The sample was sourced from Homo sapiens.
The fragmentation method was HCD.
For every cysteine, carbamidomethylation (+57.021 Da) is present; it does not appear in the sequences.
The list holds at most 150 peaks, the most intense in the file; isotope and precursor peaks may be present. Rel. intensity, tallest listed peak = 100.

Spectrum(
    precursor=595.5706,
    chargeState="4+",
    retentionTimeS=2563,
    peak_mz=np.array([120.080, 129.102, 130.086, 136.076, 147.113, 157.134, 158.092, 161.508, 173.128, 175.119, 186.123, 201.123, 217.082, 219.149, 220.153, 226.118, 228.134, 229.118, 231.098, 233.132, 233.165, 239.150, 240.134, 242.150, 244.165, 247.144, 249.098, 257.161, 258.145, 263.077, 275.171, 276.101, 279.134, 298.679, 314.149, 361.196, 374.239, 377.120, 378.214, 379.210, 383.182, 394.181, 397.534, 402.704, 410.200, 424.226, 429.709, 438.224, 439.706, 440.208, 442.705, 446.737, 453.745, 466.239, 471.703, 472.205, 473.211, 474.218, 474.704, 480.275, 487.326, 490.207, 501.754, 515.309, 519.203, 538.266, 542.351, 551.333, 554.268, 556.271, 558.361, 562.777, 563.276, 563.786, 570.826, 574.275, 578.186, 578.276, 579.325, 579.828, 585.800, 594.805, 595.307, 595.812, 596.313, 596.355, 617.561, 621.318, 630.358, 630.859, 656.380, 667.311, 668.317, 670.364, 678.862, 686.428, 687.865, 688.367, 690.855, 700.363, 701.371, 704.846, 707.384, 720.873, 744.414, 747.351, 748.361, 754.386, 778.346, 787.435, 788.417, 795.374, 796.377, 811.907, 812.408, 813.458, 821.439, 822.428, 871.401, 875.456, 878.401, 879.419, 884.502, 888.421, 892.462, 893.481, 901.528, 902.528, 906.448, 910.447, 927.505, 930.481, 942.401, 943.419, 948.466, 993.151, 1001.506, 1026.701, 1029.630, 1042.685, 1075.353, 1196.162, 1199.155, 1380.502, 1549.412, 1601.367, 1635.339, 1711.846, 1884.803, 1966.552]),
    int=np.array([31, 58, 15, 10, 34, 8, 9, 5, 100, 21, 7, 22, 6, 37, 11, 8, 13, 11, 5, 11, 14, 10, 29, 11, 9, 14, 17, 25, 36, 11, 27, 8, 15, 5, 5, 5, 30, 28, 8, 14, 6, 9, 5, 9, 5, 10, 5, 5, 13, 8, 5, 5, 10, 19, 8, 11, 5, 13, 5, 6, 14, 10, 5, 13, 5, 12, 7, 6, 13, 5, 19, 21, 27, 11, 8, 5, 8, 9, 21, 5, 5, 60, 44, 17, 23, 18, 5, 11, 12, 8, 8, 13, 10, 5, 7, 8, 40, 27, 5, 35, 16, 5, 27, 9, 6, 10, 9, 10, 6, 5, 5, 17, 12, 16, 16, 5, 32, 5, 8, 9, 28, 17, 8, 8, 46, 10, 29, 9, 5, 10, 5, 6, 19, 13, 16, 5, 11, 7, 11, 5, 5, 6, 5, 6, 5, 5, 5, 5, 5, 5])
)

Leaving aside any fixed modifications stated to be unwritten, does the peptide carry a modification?
No, there is none to report.

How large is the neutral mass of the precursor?
Evaluating 4 × (m/z − 1.00728) gives 2378.253 Da.

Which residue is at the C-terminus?
Lysine, K.

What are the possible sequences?
SIQHIQNAIDTEKSQQALVQK [99%]

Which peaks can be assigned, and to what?
ion	m/z
a2	173.128
y1-H2O	129.102
b8	892.462
y12^2	687.865
y2-NH3	258.145
y1	147.113
y3	374.239
b6	707.384
y2	275.171
y12^2 iso1	688.367
y2-H2O	257.161
b2	201.123
b5	579.325
b4	466.239
y5	558.361
y1-NH3	130.086
y4	487.326
int IQH	379.210
int DTEK	474.218
y9^2	515.309
y11^2	630.358
b7-NH3^2	402.704
y4^2	244.165
y6	686.428
y10-H2O^2	570.826
y11^2 iso1	630.859
y12-H2O^2	678.862
y13^2	744.414
a5	551.333
b8-NH3^2	438.224
b8^2	446.737
int QNA	314.149

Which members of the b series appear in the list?
b2, b4, b5, b6 and b8.

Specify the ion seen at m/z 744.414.
You are looking at y13^2 at m/z 744.414, which corresponds to the last 13 residues (IDTEKSQQALVQK), charge 2+.